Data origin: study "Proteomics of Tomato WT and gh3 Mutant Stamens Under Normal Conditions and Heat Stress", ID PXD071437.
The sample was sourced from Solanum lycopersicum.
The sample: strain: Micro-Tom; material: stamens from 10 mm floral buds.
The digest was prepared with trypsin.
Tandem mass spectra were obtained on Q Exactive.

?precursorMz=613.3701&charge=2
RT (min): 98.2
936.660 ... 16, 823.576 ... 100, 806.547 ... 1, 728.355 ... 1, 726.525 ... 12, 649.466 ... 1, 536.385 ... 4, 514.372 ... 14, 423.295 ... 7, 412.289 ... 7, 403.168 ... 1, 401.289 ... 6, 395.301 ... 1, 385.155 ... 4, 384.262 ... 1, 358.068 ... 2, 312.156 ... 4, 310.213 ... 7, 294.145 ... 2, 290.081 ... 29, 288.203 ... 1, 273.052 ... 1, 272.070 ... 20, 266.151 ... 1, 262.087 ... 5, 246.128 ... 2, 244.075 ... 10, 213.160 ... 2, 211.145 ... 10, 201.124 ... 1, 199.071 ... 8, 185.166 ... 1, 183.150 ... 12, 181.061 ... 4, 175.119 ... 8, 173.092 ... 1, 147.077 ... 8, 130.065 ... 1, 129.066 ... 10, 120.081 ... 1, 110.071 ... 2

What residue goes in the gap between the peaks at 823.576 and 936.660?
The step is 113.084; leucine or isoleucine (L/I) has residue mass 113.084 and matches it.

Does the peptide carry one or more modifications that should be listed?
Yes, it bears carbamidomethylation on C2.

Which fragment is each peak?
175.119 = y1, 288.203 = y2, 401.289 = y3, 514.372 = y4, 726.525 = y6, 823.576 = y7, 412.289 = y7^2, 936.660 = y8, 290.081 = b2, 403.168 = b3, 384.262 = y3-NH3, 806.547 = y7-NH3, 272.070 = b2-H2O, 385.155 = b3-H2O, 262.087 = a2, 183.150 = int LP-CO, 185.166 = int LV-CO, 211.145 = int LP, 213.160 = int LV, 310.213 = int PLV, 423.295 = int LPLV, 536.385 = int PLVII, 649.466 = int PLVIIL

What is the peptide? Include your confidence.
* EC(cam)LPLVIILR, probability 0.99

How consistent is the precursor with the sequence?
The calculated m/z is 613.3705, so the error is -0.6 ppm.

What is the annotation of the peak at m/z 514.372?
Identity of m/z 514.372: y4 - the last 4 residues (IILR), charge 1+.

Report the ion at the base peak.
At m/z 823.576: y7, corresponding to the last 7 residues (PLVIILR), charge 1+.